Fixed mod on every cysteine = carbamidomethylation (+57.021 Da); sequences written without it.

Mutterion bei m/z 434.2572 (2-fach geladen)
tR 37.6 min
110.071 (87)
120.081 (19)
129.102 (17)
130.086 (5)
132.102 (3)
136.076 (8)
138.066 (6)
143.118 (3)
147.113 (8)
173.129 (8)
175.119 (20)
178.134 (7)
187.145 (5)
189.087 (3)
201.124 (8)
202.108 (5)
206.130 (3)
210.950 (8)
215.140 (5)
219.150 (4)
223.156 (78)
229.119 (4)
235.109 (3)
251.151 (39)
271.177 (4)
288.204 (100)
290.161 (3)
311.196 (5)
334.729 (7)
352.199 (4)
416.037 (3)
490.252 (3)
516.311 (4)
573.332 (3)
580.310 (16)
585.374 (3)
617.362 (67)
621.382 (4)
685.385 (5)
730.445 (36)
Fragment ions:
mz,ion
175.119,y1
288.204,y2
516.311,y4
617.362,y5
730.445,y6
251.151,b2
352.199,b3
580.310,b5
271.177,y2-NH3
223.156,a2
187.145,internal IT-CO
201.124,internal ID-CO
215.140,internal IT
229.119,internal ID
110.071,imm. H
Leading candidate: HITIDIR
Probability correct: 95%
Not ruled out: none found
Calculated mass: 866.4974 Da; Cleavages seen: 5 of 6; Protein: Dolichyl-diphosphooligosaccharide--protein glycosyltransferase subunit STT3A (stt3a, Q7ZUY9); Protein positions: 107-113; Species: Danio rerio; Order not shown by the fragments: I4-D5

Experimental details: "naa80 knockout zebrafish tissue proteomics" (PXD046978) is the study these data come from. The sample originates from Danio rerio. Recorded for this sample: material: gut; genotype: wild type. The protein sample was treated with trypsin for digestion. The instrument was Orbitrap Exploris 480, and the fragmentation method was HCD.